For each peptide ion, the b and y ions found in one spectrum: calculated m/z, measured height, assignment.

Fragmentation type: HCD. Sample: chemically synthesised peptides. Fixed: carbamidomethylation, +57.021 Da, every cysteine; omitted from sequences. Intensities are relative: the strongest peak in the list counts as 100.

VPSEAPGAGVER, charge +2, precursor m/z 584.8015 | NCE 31
175.12	4	y1
197.13	12	b2
284.16	4	b3
304.16	1	y2
343.19	12	y7^2
378.70	3	y8^2
413.20	9	b4
460.25	4	y4
484.24	13	b5
531.29	2	y5
535.27	100	y11^2
588.31	6	y6
685.36	99	y7
756.40	26	y8
885.44	14	y9
972.47	40	y10
1069.53	7	y11

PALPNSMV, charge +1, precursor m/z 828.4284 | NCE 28
169.10	7	b2
282.18	6	b3
493.28	4	b5
547.25	100	y5
580.31	5	b6
660.34	18	y6
711.35	12	b7

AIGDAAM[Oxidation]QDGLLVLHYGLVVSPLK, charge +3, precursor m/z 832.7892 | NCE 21
147.11	3	y1
185.13	48	b2
242.15	10	b3
357.18	22	b4
357.25	8	y3
428.21	22	b5
444.28	10	y4
499.25	17	b6
543.35	3	y5
556.83	8	y10^2
613.37	11	y11^2
642.42	3	y6
646.29	8	b7
662.90	13	y12^2
719.45	8	y13^2
761.39	10	b15^2
774.35	5	b8
804.50	17	y15^2
812.52	11	y8
842.92	6	b16^2
862.01	21	y16^2
889.37	5	b9
926.04	32	y17^2
975.59	10	y9
977.51	3	b19^2
999.56	51	y18^2
1027.04	5	b20^2
1035.08	56	y19^2
1059.48	3	b11
1070.60	36	y20^2
1112.65	6	y10
1128.11	11	y21^2
1156.62	100	y22^2
1172.56	5	b12
1225.73	5	y11
1271.63	3	b13

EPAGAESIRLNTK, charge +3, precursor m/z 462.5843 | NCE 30
147.11	9	y1
248.16	7	y2
362.20	3	y3
372.74	1	y6^2
416.26	14	y7^2
475.29	4	y4
480.78	33	y8^2
516.30	35	y9^2
544.81	100	y10^2
580.33	92	y11^2
628.85	2	y12^2
631.39	6	y5
744.47	4	y6
831.50	15	y7
960.55	8	y8
1031.58	2	y9

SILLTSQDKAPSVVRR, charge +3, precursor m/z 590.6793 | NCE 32
175.12	11	y1
201.12	41	b2
314.21	26	b3
357.22	2	y6^2
456.79	26	y8^2
514.30	5	y9^2
578.33	5	y10^2
621.85	34	y11^2
672.37	93	y12^2
713.44	4	y6
720.41	8	b14^2
728.92	81	y13^2
785.46	100	y14^2
912.57	2	y8

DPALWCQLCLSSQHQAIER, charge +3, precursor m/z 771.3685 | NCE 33
175.12	19	y1
213.09	29	b2
284.12	100	b3
304.16	11	y2
397.21	26	b4
417.25	7	y3
484.75	2	y8^2
488.28	14	y4
528.27	10	y9^2
583.29	9	b5
584.81	4	y10^2
616.34	26	y5
664.82	10	y11^2
721.36	11	y12^2
753.40	28	y6
785.39	10	y13^2
865.41	26	y14^2
881.46	8	y7
958.45	30	y15^2
968.49	19	y8
1014.99	3	y16^2
1055.52	36	y9
1168.61	21	y10
1328.64	21	y11
1441.72	9	y12

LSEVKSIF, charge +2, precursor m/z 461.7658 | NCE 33
166.09	100	y1
201.12	74	b2
279.17	6	y2
330.17	16	b3
366.20	3	y3
429.23	10	b4
494.30	71	y4
557.33	20	b5
593.37	41	y5
644.36	56	b6
722.41	26	y6
757.45	3	b7
809.44	54	y7

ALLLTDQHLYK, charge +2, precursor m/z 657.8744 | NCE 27
147.11	10	y1
185.13	52	b2
298.21	64	b3
310.18	17	y2
411.30	8	b4
423.26	6	y3
452.73	7	y7^2
509.27	25	y8^2
512.34	3	b5
560.32	7	y4
565.81	53	y9^2
622.36	6	y10^2
627.37	3	b6
688.38	14	y5
803.40	26	y6
892.49	6	b8
904.45	100	y7
1005.57	7	b9
1017.54	65	y8
1130.62	32	y9
1168.64	7	b10

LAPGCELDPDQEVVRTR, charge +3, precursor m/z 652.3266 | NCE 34
175.12	3	y1
185.13	3	b2
276.17	1	y2
315.71	1	y5^2
444.26	23	y7^2
501.77	1	y8^2
550.30	100	y9^2
607.81	7	y10^2
630.40	1	y5
664.35	11	y11^2
728.87	9	y12^2
808.89	10	y13^2
837.40	28	y14^2
885.93	8	y15^2
887.51	3	y7
1099.59	4	y9

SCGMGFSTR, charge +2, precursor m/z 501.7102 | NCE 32
175.12	3	y1
248.07	28	b2
305.09	34	b3
363.20	10	y3
436.13	1	b4
458.19	4	y8^2
510.27	8	y4
567.29	43	y5
698.33	18	y6
755.35	100	y7

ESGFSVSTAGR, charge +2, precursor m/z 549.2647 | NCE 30
175.12	5	y1
217.08	4	b2
232.14	5	y2
274.10	5	b3
303.18	6	y3
404.23	7	y4
484.74	2	y10^2
491.26	100	y5
590.33	28	y6
677.36	51	y7
824.43	7	y8
881.45	16	y9
968.48	3	y10

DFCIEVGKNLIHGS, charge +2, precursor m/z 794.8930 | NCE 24
106.05	2	y1
263.10	7	b2
300.13	100	y3
413.21	10	y4
423.13	44	b3
462.77	2	y9^2
536.22	16	b4
583.83	6	y11^2
640.34	11	y6
645.33	4	b11^2
663.85	38	y12^2
665.26	29	b5
713.86	96	b12^2
737.38	27	y13^2
742.37	46	b13^2
764.33	17	b6
768.44	8	y7
821.35	5	b7
825.46	48	y8
924.53	24	y9
1053.57	27	y10
1063.49	4	b9
1166.65	12	y11
1176.57	9	b10
1289.66	26	b11
1326.68	3	y12